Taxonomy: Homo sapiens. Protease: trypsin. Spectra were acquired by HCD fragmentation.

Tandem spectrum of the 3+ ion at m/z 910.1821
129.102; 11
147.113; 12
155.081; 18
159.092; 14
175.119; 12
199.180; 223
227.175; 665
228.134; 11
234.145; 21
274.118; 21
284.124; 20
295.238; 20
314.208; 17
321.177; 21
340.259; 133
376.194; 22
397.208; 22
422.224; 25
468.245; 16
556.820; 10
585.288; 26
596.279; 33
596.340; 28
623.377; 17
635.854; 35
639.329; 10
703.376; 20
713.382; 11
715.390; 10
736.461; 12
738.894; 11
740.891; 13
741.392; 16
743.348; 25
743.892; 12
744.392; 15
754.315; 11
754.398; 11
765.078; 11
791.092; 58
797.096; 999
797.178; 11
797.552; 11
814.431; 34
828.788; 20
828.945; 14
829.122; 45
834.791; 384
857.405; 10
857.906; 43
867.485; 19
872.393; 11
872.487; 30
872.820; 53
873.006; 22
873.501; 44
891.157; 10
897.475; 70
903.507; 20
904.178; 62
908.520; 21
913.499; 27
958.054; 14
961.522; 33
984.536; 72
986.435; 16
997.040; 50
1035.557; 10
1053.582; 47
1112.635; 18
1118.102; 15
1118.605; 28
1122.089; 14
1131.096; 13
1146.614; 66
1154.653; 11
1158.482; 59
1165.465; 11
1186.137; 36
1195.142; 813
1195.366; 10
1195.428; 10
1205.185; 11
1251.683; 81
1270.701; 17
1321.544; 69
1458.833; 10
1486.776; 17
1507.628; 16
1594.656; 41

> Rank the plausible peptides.
LLLPGELAKHAVSEGTKAVTKYTSSK
Certainty: confident

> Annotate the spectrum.
mz,ion
129.102,y1-H2O
147.113,y1
155.081,PG internal
199.180,a2
227.175,b2
234.145,y2
284.124,PGE internal
321.177,y3
340.259,b3
397.208,LPGE internal
422.224,y4
468.245,PGELA internal
556.820,y10++
585.288,y5
596.340,PGELAK internal
623.377,b6
635.854,y12++
713.382,y6
736.461,b7
743.892,y14++
744.392,y14++ iso1
797.096,y23+++
814.431,y7
828.945,y16++
834.791,y24+++
872.487,y25+++
872.820,y25+++ iso1
873.006,b17++
873.501,b17++ iso1
897.475,y17++
904.178,p-H2O+++
908.520,b18++
913.499,y8
958.054,b19++
961.522,y18++
984.536,y9
997.040,y19++
1053.582,y20++
1112.635,y10
1118.102,y21++
1118.605,y21++ iso1
1146.614,y22++
1186.137,y23-H2O++
1195.142,y23++
1251.683,y24++
1270.701,y12
1458.833,b14
1486.776,y14